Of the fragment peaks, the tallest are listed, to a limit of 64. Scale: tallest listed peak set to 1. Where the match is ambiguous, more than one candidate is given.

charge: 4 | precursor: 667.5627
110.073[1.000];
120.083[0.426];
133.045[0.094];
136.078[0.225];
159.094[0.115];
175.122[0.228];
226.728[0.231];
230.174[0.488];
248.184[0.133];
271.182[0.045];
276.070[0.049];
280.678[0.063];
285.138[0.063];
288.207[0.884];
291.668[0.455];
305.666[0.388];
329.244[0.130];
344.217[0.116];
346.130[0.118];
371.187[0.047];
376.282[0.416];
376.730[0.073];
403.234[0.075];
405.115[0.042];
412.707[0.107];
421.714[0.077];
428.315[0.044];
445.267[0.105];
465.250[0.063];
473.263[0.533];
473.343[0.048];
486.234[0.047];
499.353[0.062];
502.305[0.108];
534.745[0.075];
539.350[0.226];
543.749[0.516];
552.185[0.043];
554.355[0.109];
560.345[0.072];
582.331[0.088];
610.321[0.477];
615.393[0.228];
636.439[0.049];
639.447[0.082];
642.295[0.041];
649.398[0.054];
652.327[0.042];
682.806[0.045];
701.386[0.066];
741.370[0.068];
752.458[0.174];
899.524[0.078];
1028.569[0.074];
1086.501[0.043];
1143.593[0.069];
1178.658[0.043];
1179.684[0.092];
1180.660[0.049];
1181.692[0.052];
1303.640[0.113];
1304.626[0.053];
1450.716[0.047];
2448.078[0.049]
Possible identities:
1. (tmt)-NEHMTEDMFC(cam)DEFHLVDLR, near certain, 99%
Modified residues: a TMT 6/10/11-plex tag on the N-terminus and carbamidomethylation on C10; Explained intensity: 72%; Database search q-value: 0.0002; Protein: GDP-mannose 3,5-epimerase (At5g28840, Q93VR3); Residues the ladder does not order: none
Ion assignments:
- imm(H), 110.07
- imm(F), 120.08
- imm(C(cam)), 133.05
- y1, 175.12
- intact tag, 230.17
- y2-NH3, 271.18
- internal-C(cam)D, 276.07
- internal-FH, 285.14
- y2, 288.21
- b3 2+, 305.67
- b1, 344.22
- internal-TED, 346.13
- b4 2+, 371.19
- y6 2+, 376.73
- y3, 403.23
- internal-C(cam)DE, 405.12
- b5-H2O 2+, 412.71
- b5 2+, 421.71
- a2, 445.27
- internal-HLVD, 465.25
- b2, 473.26
- b6 2+, 486.23
- y4, 502.31
- b7-H2O 2+, 534.75
- b7 2+, 543.75
- internal-FC(cam)DE, 552.19
- a3, 582.33
- b3, 610.32
- y5, 615.39
- y10 2+, 652.33
- b9 2+, 682.81
- b4, 741.37
- y6, 752.46
- y7, 899.52
- y8, 1028.57
- b7, 1086.50
- y9, 1143.59
- y10, 1303.64
- y10 iso1, 1304.63
- y11, 1450.72

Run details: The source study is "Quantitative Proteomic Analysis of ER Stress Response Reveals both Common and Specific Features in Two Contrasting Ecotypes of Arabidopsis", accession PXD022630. The analysed material came from Arabidopsis thaliana. The sample: material: whole seedlings. Protease: trypsin. Precursors were fragmented using HCD; instrument: Q Exactive.